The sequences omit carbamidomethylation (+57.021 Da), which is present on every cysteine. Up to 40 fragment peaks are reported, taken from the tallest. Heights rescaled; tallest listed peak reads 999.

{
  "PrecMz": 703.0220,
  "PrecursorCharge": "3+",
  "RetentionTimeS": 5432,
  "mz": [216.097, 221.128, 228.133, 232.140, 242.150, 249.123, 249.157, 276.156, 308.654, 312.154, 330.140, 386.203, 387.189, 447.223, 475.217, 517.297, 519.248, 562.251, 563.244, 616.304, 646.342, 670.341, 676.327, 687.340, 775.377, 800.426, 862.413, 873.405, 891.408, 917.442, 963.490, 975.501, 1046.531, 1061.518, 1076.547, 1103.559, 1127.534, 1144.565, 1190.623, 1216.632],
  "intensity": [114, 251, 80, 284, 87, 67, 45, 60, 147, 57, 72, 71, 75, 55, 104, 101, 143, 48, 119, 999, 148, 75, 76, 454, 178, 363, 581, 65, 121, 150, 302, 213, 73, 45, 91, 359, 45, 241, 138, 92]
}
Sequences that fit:
1. [Gln->pyro-Glu]-QSLYSQNINLYLAPTADGR	very high
Modifications: cyclisation to pyroglutamate on the N-terminus | Chemical formula: C93H143N25O31 | Monoisotopic mass: 2106.0382 Da | Error: +2.8 ppm | Intensity explained: 56% | Protein: CN hydrolase domain-containing protein (SMACR_04139, A0A8S8ZP07) | Residues whose order the peaks leave open: Q1-L3, Q6-I8, N9-L10, T15-D17, G18-R19
Labelled peaks:
| m/z | ion |
|---|---|
| 232.140 | y(2) |
| 519.248 | y(5) |
| 616.304 | y(6) |
| 308.654 | y(6)^2 |
| 687.340 | y(7) |
| 800.426 | y(8) |
| 963.490 | y(9) |
| 1190.623 | y(11) |
| 312.154 | b(3) |
| 475.217 | b(4) |
| 562.251 | b(5) |
| 917.442 | b(8) |
| 1144.565 | b(10) |
| 330.140 | y(3)-NH3 |
| 1127.534 | b(10)-NH3 |
| 447.223 | a(4) |
| 216.097 | int SQ |
| 228.133 | int NI |
Probably co-isolated: TFENALSQLGALSEELQEK, charge 3, m/z 703.02; its peaks: b(2) 249.123, y(2) 276.156, y(4) 517.297, b(5) 563.244, y(5) 646.342, b(6) 676.327, y(7) 862.413, y(8) 975.501, y(9) 1046.531, b(10) 1061.518, y(10) 1103.559

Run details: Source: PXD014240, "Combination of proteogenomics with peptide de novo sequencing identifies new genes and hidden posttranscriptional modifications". Organism(s): Sordaria macrospora. Conditions of this sample: strain: R19027 (wild type); genotype: wild type; genome: PRJNA391581; material: mycelium; time: 7 days; medium: BMM liquid medium; method: trypsin digestion, pH 8. Peptides were generated by digestion with trypsin.